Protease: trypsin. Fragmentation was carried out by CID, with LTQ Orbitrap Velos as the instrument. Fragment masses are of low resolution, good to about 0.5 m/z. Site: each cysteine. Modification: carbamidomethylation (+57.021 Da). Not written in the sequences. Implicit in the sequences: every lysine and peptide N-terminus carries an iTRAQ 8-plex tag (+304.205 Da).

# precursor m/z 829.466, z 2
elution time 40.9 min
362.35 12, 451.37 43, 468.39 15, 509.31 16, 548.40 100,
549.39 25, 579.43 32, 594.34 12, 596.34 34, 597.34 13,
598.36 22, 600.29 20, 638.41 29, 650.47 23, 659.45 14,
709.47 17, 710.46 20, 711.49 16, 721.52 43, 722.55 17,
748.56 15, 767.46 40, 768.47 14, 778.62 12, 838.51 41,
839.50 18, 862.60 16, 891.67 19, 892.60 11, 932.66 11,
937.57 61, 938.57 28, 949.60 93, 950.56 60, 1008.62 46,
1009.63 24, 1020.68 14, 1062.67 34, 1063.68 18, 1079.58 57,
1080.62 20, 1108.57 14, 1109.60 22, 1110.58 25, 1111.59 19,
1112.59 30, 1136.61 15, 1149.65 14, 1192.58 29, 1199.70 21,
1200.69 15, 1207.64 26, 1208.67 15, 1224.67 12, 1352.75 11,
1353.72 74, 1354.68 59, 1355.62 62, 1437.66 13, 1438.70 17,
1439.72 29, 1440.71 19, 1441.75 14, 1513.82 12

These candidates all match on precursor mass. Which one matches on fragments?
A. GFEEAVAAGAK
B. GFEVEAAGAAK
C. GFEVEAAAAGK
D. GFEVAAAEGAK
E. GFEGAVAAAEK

Select A (GFEEAVAAGAK). Ion types: b and y; matched: 17 for A, 12 for B, 13 for C, 11 for D and 9 for E.

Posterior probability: 99%
Peaks accounted for:
- b1, 362.35
- y1, 451.37
- b2, 509.31
- y3, 579.43
- b3, 638.41
- y4, 650.47
- y5, 721.52
- y5 isotope, 722.55
- b4, 767.46
- b4 isotope, 768.47
- b5, 838.51
- b5 isotope, 839.50
- y7, 891.67
- y7 isotope, 892.60
- b6, 937.57
- b6 isotope, 938.57
- b7, 1008.62
- b7 isotope, 1009.63
- y8, 1020.68
- b8, 1079.58
- b8 isotope, 1080.62
- b9, 1136.61
- y9, 1149.65
- b10, 1207.64
- b10 isotope, 1208.67